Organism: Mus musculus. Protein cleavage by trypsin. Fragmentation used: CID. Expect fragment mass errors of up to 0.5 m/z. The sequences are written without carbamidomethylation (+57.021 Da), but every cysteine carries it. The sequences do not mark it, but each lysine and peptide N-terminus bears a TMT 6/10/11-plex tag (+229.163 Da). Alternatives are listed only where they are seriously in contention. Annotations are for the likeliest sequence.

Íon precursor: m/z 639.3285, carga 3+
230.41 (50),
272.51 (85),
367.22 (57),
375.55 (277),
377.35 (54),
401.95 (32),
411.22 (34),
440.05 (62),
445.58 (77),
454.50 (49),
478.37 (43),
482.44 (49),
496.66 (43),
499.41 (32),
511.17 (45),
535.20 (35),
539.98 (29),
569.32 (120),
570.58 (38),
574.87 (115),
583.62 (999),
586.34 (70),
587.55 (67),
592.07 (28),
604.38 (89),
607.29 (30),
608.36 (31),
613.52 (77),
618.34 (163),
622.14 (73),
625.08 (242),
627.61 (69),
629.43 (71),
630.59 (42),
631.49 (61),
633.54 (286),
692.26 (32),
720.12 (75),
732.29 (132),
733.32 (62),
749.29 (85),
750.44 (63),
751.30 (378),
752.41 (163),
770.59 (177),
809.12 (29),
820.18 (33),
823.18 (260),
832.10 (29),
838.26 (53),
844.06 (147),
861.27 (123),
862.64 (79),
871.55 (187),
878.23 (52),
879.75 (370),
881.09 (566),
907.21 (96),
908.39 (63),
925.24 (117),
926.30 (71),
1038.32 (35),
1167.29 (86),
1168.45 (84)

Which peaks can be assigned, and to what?
b2 = 478.37; y4 = 499.41; b3 = 535.20; y9^2 = 539.98; y5-17 = 569.32; y10^2 = 583.62; y5 = 586.34; b4-18 = 618.34; precursor-18^3 = 633.54; y6-17 = 732.29; y6 = 749.29; b5 = 751.30; b5 M+1 = 752.41; y14^2 = 770.59; b13^2 = 823.18; b6 = 838.26; y7-17 = 861.27; b14^2 = 871.55; y7 = 878.23; b7 = 925.24; b7 M+1 = 926.30; b8 = 1038.32; b9 = 1167.29

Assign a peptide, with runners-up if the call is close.
FTGTDSSIEYSARPR
Certainty: 0.99

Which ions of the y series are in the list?
y4, y5, y6, y7, y9, y10 and y14.

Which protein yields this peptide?
Sorting nexin-16 (Snx16, Q8C080), residues 77 to 91.

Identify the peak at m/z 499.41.
The ion at m/z 499.41 is y4, corresponding to the last 4 residues (ARPR), charge 1+.